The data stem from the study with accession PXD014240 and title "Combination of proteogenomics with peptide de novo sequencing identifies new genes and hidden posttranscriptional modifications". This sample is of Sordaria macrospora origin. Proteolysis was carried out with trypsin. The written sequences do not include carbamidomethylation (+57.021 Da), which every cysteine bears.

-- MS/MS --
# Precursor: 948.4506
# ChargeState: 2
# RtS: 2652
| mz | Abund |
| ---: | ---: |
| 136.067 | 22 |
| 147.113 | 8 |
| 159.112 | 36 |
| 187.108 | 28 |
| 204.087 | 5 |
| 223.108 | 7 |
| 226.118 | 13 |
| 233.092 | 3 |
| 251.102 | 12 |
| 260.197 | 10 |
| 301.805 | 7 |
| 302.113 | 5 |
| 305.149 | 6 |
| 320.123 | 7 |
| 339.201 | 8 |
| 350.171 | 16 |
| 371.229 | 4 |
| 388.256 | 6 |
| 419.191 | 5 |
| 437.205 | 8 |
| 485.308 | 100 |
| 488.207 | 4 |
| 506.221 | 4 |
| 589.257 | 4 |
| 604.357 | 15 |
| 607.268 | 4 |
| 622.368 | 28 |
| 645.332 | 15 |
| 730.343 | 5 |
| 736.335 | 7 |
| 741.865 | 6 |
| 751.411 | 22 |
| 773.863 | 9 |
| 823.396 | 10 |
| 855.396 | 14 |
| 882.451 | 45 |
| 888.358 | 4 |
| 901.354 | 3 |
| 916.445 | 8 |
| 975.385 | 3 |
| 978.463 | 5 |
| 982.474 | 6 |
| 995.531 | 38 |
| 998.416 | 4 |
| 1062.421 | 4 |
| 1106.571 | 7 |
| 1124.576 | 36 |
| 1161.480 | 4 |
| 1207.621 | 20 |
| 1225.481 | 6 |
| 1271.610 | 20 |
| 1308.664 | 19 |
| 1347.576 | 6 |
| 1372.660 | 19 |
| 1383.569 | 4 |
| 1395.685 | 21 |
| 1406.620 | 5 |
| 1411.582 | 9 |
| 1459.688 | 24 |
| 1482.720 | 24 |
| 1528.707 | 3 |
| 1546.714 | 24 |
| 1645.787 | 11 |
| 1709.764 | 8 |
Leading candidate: SVYSSTM(+15.99)ELMEHPQIK, 99%
Modified residues: oxidation on M7
Elemental formula: C81H130N20O28S2
Theoretical neutral mass: 1894.8805 Da
Precursor error: +3.2 ppm
Backbone bonds with an ion: 14 of 15
Organism: Sordaria macrospora
Neutral mass: 1894.887 Da
Fragment assignments: 147.113 y1, 159.112 a2, 187.108 b2, 223.108 internal YS-CO, 226.118 internal PQ, 233.092 internal YS-H2O, 251.102 internal YS, 260.197 y2, 339.201 internal PQI, 350.171 b3, 371.229 y3-NH3, 388.256 y3, 419.191 b4-H2O, 437.205 b4, 485.308 y4, 506.221 b5-H2O, 607.268 b6-H2O, 622.368 y5, 730.343 y12²⁺, 741.865 y13-CH4SO²⁺, 751.411 y6, 773.863 y13²⁺, 823.396 y14-CH4SO²⁺, 855.396 y14²⁺, 882.451 y7, 901.354 b8, 916.445 precursor-CH4SO²⁺, 995.531 y8, 1106.571 y9-H2O, 1124.576 y9, 1271.610 y10, 1308.664 y11-CH4SO, 1372.660 y11, 1395.685 y12-CH4SO, 1411.582 b12, 1459.688 y12, 1482.720 y13-CH4SO, 1528.707 y13-H2O, 1546.714 y13, 1645.787 y14-CH4SO